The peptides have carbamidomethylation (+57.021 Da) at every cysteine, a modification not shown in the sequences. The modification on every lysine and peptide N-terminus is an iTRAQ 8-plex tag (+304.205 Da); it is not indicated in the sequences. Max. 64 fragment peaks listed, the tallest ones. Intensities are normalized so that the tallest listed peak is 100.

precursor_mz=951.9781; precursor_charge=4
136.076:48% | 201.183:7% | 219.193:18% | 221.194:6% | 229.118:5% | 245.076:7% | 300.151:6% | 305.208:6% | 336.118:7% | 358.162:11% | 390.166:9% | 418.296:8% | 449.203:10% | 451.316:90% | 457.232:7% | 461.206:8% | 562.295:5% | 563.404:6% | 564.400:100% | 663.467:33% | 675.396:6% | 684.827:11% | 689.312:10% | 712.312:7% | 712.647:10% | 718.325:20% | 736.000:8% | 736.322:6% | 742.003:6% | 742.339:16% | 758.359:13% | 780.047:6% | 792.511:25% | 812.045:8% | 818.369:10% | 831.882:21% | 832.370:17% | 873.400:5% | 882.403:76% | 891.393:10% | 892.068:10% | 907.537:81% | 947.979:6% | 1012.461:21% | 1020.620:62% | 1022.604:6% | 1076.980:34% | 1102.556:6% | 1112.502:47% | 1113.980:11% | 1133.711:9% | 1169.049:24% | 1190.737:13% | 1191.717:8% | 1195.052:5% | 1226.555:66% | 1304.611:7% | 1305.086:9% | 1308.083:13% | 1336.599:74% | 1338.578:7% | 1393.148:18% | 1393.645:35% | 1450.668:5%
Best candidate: IAADCDRDFFM(ox)TPYEALDYGIIDEVIK 99%
Modifications: oxidation on M11
Theoretical neutral mass: 3803.8888 Da
Mass error: -1.4 ppm
Explained intensity: 78%
Bonds covered: 19 of 26
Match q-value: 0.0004
Protein: ATP-dependent Clp protease proteolytic subunit (PHATRDRAFT_44382, B7FTX1)
Residues: 218-244
Protein's organism: Phaeodactylum tricornutum
Observed mass: 3803.883 Da
Fragment matches:
| m/z | ion |
|---|---|
| 136.076 | imm(Y) |
| 229.118 | int. LD |
| 245.076 | int. DE |
| 336.118 | int. DYG |
| 358.162 | int. IDE |
| 390.166 | int. PYE |
| 418.296 | b1 |
| 449.203 | int. LDYG |
| 451.316 | y1 |
| 564.400 | y2 |
| 663.467 | y3 |
| 675.396 | b4 |
| 684.827 | b9^2+ |
| 689.312 | int. PYEALD |
| 758.359 | b10^2+ |
| 792.511 | y4 |
| 831.882 | b11^2+ |
| 873.400 | b12-18^2+ |
| 882.403 | b12^2+ |
| 907.537 | y5 |
| 1012.461 | b14^2+ |
| 1020.620 | y6 |
| 1076.980 | b15^2+ |
| 1112.502 | b16^2+ |
| 1133.711 | y7 |
| 1169.049 | b17^2+ |
| 1190.737 | y8 |
| 1226.555 | b18^2+ |
| 1308.083 | b19^2+ |
| 1336.599 | b20^2+ |
| 1393.148 | b21^2+ |
| 1393.645 | b21^2+ isotope |

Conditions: Material from Phaeodactylum tricornutum was analysed. Sample conditions: material: cells. The digest was prepared with trypsin. The instrument used was LTQ Orbitrap Velos.